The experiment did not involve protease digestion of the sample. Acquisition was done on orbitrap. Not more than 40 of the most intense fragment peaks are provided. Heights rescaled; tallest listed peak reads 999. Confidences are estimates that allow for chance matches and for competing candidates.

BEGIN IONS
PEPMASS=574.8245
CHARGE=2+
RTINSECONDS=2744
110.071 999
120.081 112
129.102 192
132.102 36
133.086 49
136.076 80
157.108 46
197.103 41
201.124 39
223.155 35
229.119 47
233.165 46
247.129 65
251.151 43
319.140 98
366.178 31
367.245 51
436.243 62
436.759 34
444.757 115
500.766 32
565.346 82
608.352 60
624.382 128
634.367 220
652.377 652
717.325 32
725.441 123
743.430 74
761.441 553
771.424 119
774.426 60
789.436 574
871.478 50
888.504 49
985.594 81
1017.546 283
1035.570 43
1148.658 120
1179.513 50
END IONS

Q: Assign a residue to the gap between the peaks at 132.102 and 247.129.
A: A residue mass of 115.027, that of aspartate (D), matches the observed gap of 115.027.

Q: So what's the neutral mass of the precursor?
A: With 1.00728 as the proton mass, (m/z − 1.00728) × 2 = 1147.634 Da.

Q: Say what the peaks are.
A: 110.071 (imm(H)); 652.377 (b6); 789.436 (b7); 761.441 (a7); 1017.546 (b9); 634.367 (b6-H2O); 624.382 (a6); 771.424 (b7-H2O); 565.346 (b5); 247.129 (y2); 367.245 (b3); 229.119 (y2-H2O); 251.151 (int. HL); 132.102 (y1); 223.155 (int. HL-CO); 500.766 (b9-NH3(2+)); 366.178 (int. HLD)

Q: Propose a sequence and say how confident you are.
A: {"RPLPTSHLDL": "confident, 99%"}

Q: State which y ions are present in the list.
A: y1 and y2.

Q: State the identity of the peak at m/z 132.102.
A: The signal at m/z 132.102 is annotated y1: the last residue (L), charge 1+.